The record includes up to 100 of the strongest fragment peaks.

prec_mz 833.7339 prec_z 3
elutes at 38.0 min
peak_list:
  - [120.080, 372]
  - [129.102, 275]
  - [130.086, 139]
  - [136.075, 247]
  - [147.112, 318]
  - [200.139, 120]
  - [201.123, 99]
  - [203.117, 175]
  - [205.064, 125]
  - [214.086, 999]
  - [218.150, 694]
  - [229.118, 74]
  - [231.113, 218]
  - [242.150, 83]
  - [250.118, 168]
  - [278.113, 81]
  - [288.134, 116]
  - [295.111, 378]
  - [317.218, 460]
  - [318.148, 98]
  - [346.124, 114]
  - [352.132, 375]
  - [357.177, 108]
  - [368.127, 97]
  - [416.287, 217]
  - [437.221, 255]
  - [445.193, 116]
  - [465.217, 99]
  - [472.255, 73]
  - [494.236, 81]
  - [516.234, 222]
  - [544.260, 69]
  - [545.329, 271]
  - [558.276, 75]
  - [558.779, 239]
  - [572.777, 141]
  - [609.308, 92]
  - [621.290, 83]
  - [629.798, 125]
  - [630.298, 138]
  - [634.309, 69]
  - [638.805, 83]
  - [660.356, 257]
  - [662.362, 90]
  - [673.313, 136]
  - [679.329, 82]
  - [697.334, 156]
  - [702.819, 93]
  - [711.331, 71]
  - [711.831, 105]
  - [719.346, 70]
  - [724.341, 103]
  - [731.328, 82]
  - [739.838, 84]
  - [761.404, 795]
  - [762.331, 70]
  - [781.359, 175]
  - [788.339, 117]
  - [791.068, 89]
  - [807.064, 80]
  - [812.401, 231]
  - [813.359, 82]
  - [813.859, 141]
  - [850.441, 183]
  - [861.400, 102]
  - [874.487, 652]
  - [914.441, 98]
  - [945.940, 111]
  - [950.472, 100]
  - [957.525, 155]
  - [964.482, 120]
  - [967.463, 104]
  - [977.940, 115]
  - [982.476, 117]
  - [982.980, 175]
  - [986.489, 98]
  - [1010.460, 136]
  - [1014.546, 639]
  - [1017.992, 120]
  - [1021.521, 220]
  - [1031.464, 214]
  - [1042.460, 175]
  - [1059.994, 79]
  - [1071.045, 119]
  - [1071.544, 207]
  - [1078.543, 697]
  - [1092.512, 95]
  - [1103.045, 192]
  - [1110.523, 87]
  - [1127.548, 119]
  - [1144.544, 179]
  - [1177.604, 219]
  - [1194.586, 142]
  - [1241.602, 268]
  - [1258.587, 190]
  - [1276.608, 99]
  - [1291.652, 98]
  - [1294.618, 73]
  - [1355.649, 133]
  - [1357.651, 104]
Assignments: 147.112 y1 +K, 218.150 y2 +A, 317.218 y3 +V, 416.287 y4 +V, 545.329 y5 +E, 660.356 y6 +D, 761.404 y7 +T, 874.487 y8 +L, 1021.521 y9 +M[+15.9949], 1078.543 y10 +G, 1241.602 y11 +Y, 1355.649 y12 +N, 982.476 y17²⁺, 1017.992 y18²⁺ +A, 1103.045 y20²⁺ +GL, 295.111 b2 +FM[+15.9949], 352.132 b3 +G, 465.217 b4 +L, 673.313 b6 +AH, 788.339 b7 +D, 1031.464 b9 +KD, 516.234 b9²⁺, 1144.544 b10 +I, 572.777 b10²⁺, 1258.587 b11 +N, 629.798 b11²⁺, 711.331 b12²⁺ +Y, 739.838 b13²⁺ +G, 813.359 b14²⁺ +M[+15.9949], 977.940 b17²⁺ +LTD, 1042.460 b18²⁺ +E, 129.102 y1-H2O, 130.086 y1-NH3, 200.139 y2-H2O, 201.123 y2-NH3, 957.525 y9-CH4SO, 1014.546 y10-CH4SO, 1177.604 y11-CH4SO, 1291.652 y12-CH4SO, 950.472 y17-CH4SO²⁺, 1071.045 y20-CH4SO²⁺, 231.113 b2-CH4SO, 288.134 b3-CH4SO, 472.255 b5-CH4SO, 724.341 b7-CH4SO, 967.463 b9-CH4SO, 1194.586 b11-CH4SO, 621.290 b11-NH3²⁺, 1357.651 b12-CH4SO, 702.819 b12-NH3²⁺, 731.328 b13-NH3²⁺, 437.221 a4, 812.401 parent-CH4SO³⁺, 205.064 int M[+15.9949]G, 229.118 int DI, 242.150 int GLA, 250.118 int NY-CO, 278.113 int NY, 318.148 int M[+15.9949]GL, 346.124 int TDE, 368.127 int YGM[+15.9949], 445.193 int TDEV, 120.080 imm(F), 136.075 imm(Y), 630.298 b11²⁺ isotope, 711.831 b12²⁺ isotope, 813.859 b14²⁺ isotope, 982.980 y17²⁺ isotope, 1071.544 y20-CH4SO²⁺ isotope
Candidate: FM[+15.9949]GLAHDKDINYGM[+15.9949]LTDEVVAK
Reliability: very strong
Runners-up: none
Modifications: oxidation on M2 and oxidation on M14
Formula: C109H171N27O36S2
Cleavages seen: 19 of 21
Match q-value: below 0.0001
Stretches of unproven order: F1-M2, K8-D9

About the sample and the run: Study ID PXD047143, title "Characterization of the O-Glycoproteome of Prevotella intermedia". The biological source of the sample is Prevotella intermedia ATCC 25611 = DSM 20706. Recorded for this sample: strain: ATCC 25611. The proteins had been digested by trypsin. MS instrument: Orbitrap Fusion Lumos.